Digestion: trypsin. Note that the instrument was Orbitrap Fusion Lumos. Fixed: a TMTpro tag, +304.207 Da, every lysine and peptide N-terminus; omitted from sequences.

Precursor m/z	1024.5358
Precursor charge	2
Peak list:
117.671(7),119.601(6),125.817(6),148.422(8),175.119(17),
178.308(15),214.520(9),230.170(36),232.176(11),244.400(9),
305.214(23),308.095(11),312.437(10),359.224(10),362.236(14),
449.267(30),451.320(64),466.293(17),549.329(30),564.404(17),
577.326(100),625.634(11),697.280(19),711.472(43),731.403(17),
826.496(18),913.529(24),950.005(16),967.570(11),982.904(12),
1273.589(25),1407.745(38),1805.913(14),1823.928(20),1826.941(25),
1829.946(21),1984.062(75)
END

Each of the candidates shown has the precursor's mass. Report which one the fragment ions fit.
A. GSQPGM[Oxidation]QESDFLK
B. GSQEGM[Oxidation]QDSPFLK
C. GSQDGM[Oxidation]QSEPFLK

GSQPGM[Oxidation]QESDFLK, option A. Matched b and y ion counts: 9 for A, 6 for B and 6 for C.

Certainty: near certain
What each peak is:
577.326 → b3+
451.320 → y1+
711.472 → y3+
1407.745 → y10-CH4SO+
549.329 → a3+
449.267 → b2+
1273.589 → b10-CH4SO+
913.529 → y5+
305.214 → tag ion
826.496 → y4+
731.403 → b5+
564.404 → y2+
362.236 → b1+